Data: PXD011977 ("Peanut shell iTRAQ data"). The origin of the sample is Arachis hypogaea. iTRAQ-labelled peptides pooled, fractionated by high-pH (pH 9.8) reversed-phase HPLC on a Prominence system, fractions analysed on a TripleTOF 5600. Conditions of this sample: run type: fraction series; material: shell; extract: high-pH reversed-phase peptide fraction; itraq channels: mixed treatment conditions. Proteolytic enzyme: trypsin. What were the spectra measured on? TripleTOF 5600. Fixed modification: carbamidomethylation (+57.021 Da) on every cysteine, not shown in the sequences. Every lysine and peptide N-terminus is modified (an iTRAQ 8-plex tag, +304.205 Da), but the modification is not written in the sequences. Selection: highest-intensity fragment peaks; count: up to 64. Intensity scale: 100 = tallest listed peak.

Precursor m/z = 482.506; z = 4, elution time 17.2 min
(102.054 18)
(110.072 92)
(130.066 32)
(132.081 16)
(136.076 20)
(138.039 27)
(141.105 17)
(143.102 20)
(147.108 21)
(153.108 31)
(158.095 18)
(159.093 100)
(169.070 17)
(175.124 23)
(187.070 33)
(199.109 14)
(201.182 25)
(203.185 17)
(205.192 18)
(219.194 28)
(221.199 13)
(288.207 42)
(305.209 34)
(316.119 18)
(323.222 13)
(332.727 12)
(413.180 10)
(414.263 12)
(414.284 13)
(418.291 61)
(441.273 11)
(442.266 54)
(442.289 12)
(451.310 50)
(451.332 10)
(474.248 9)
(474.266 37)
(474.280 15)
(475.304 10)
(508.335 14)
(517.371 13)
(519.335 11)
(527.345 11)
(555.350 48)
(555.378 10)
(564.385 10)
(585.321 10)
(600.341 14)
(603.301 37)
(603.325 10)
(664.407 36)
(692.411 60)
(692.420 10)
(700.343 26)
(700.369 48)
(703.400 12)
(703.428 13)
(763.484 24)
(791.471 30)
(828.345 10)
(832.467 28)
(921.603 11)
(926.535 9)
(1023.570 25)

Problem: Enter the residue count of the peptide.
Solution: The peptide has 13 residues.

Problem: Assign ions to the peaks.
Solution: 288.207 y2; 474.266 y4; 603.301 y5; 700.369 y6; 442.266 b1; 555.350 b2; 692.411 b3; 791.471 b4; 158.095 y1-NH3; 1023.570 b6-H2O; 414.284 a1; 664.407 a3; 763.484 a4; 187.070 internal-EG; 413.180 internal-WPE; 102.054 E immonium; 110.072 H immonium; 136.076 Y immonium; 159.093 W immonium; 305.209 cleaved tag

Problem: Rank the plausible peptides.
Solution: HLHVYSWPEGELR
Est. probability: 99%
Could also be: -

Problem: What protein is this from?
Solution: Selenium-binding protein (Ahy_B03g068764, A0A445AAR7), residues 248 to 260; number of other genes with the same peptide: 1.